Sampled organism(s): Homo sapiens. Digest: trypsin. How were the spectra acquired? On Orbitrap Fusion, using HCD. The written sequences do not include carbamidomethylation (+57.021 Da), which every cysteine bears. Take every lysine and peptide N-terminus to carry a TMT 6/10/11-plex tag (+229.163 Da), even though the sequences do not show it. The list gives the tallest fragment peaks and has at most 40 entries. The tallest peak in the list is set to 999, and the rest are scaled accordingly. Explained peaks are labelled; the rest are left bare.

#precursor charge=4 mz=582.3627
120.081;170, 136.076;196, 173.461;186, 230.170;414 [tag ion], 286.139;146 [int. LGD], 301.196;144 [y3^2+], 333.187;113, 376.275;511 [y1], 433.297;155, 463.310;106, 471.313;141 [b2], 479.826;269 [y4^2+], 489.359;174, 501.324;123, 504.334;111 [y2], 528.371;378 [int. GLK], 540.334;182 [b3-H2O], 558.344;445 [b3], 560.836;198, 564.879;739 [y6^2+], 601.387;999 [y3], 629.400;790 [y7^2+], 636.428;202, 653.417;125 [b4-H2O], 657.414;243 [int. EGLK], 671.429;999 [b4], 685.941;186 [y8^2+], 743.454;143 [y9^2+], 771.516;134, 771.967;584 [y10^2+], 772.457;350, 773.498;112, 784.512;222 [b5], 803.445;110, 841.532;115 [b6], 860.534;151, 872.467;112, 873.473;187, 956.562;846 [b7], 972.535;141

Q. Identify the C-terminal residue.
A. The residue is lysine (K).

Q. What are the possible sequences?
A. QLSLLGDLEGLKPQK
Reliability: firm, 99%

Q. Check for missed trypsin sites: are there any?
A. The peptide contains none.

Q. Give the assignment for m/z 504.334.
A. m/z 504.334 is identified as y2, representing the last 2 residues (QK), charge 1+.